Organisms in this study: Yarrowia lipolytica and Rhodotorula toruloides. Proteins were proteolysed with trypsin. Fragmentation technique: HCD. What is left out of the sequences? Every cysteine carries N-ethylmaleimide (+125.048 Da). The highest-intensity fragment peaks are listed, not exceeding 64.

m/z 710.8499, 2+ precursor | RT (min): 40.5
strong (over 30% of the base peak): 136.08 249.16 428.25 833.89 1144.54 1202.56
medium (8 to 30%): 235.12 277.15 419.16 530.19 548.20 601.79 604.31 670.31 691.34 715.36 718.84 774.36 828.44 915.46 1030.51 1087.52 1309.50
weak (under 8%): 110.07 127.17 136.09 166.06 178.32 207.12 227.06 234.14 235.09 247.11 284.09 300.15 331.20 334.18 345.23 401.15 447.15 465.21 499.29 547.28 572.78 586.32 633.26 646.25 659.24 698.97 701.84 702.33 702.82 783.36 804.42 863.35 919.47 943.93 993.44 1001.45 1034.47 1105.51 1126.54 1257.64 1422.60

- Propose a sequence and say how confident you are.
  YLGGN(+0.98)SLESAPPSK, high

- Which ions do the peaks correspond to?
  1144.54,y12
249.16,a2
428.25,y4
136.08,immonium Y
277.15,b2
828.44,y8
1087.52,y11
1030.51,y10
715.36,y7
586.32,y6
331.20,y3
499.29,y5
1126.54,y12-H2O
701.84,precursor-H2O 2+
334.18,b3
572.78,y12 2+
1257.64,y13
993.44,b10
702.33,precursor-NH3 2+
234.14,y2

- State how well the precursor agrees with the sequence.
  m/z (calc) = 710.8514; error = -2.1 ppm.

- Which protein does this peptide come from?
  RHTO0S04e05754g1_1 (RHTO0S_04e05754g, A0A061API3, Rhodotorula toruloides), residues 33 to 46; number of other genes with the same peptide: 1.